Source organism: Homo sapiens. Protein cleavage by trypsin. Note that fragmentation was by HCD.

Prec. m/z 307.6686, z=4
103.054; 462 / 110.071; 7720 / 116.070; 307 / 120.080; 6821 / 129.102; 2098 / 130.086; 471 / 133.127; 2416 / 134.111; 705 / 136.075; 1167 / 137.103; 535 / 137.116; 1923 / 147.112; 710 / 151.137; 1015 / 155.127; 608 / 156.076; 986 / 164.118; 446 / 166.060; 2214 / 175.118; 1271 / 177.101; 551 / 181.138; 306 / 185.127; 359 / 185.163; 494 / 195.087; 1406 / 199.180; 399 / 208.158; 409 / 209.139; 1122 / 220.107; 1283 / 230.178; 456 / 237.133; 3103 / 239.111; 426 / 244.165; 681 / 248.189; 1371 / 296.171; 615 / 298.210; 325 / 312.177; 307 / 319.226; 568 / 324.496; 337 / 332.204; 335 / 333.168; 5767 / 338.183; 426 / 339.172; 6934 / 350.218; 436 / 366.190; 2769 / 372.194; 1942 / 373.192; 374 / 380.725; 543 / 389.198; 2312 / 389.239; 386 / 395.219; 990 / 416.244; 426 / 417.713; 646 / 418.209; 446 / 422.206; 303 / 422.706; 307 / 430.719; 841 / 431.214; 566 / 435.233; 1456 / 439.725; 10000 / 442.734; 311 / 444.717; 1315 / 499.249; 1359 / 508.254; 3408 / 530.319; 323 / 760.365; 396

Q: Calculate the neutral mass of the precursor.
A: Evaluating 4 × (m/z − 1.00728) gives 1226.645 Da.

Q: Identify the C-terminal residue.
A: Arginine, i.e. R.

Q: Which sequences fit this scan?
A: LVHTGERPYR
Match confidence: 99%
Alternatives: nothing close

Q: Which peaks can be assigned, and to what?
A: y(1) = 175.118, y(2) = 338.183, y(3) = 435.233, y(4) 2+ = 296.171, y(6) 2+ = 389.198, y(7) 2+ = 439.725, y(8) 2+ = 508.254, y(8) 3+ = 339.172, y(9) 3+ = 372.194, b(3) = 350.218, y(3)-NH3 = 418.209, y(6)-NH3 = 760.365, y(7)-H2O 2+ = 430.719, y(7)-NH3 2+ = 431.214, y(8)-H2O 2+ = 499.249, b(3)-H2O = 332.204, a(2) = 185.163, VH-CO internal = 209.139, VH internal = 237.133, HT internal = 239.111, H immonium = 110.071, Y immonium = 136.075

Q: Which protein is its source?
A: Zinc finger protein 835 (ZNF835, Q9Y2P0), residues 382 to 391.

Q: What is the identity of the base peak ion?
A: m/z: 439.725 | Ion: y(7) 2+ | Description: the last 7 residues (TGERPYR), charge 2+